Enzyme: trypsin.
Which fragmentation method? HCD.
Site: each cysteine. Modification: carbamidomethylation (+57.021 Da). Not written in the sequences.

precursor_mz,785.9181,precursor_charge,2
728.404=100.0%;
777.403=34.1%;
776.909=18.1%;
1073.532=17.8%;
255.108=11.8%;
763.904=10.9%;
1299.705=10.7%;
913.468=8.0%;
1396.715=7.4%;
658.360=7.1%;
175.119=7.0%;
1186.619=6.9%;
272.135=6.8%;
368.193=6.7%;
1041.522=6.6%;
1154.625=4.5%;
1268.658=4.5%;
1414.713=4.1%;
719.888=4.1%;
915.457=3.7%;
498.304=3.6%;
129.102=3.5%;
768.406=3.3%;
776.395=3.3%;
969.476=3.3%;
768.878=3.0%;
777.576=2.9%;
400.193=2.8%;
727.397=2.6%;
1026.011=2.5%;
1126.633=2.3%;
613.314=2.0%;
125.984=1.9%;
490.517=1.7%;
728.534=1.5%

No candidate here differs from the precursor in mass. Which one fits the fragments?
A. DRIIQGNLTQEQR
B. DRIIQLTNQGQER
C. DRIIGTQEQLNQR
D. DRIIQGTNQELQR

C, namely DRIIGTQEQLNQR. Count the b and y ions that match: 9 for A, 8 for B, 14 for C and 9 for D.

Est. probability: 0.99
Peak assignments:
mz,ion
728.40,y(12)(2+)
777.40,precursor-17(2+)
776.91,precursor-18(2+)
1073.53,y(9)
255.11,b(2)-17
1299.71,y(11)
913.47,b(8)
1396.72,b(12)
658.36,y(5)
175.12,y(1)
1186.62,y(10)
272.14,b(2)
368.19,b(3)-17
1041.52,b(9)
1154.63,b(10)
1268.66,b(11)
719.89,y(12)-17(2+)
915.46,y(7)
498.30,b(4)
400.19,y(3)-17